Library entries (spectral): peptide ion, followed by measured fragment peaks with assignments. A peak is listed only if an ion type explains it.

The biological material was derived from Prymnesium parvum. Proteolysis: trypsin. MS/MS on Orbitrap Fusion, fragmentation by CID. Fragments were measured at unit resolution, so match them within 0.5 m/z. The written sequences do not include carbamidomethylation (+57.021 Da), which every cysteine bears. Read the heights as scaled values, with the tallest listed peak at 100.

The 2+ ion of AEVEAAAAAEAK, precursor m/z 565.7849
201.07 | 12 (b(2)); 300.15 | 8 (b(3)); 418.31 | 11 (y(4)); 429.21 | 10 (b(4)); 489.23 | 9 (y(5)); 500.17 | 9 (b(5)); 530.20 | 10 (y(11)++); 556.79 | 100 (p-H2O++);
560.33 | 8 (y(6)); 631.44 | 13 (y(7)); 702.35 | 15 (y(8)); 713.37 | 7 (b(8)); 831.39 | 18 (y(9)); 930.52 | 18 (y(10)); 984.57 | 5 (b(11))
Reliability: 99%

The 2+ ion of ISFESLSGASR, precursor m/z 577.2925
173.20 | 2 (a(2)); 175.09 | 3 (y(1)); 201.12 | 9 (b(2)); 262.13 | 9 (y(2)); 330.26 | 10 (b(3)-H2O or y(7)-H2O++); 333.22 | 7 (y(3)); 390.24 | 43 (y(4)); 391.07 | 2 (y(4) isotope);
449.27 | 4 (a(4)); 477.21 | 100 (y(5) or b(4)); 546.23 | 9 (b(5)-H2O); 564.26 | 5 (b(5)); 568.24 | 48 (p-H2O++); 590.34 | 21 (y(6)); 659.33 | 16 (b(6)-H2O or y(7)-H2O); 677.35 | 58 (y(7));
678.39 | 2 (y(7) isotope); 746.36 | 9 (b(7)-H2O); 764.43 | 10 (b(7)); 806.41 | 23 (y(8)); 892.42 | 5 (b(9)); 953.52 | 32 (y(9)); 1040.44 | 11 (y(10))
Reliability: 99%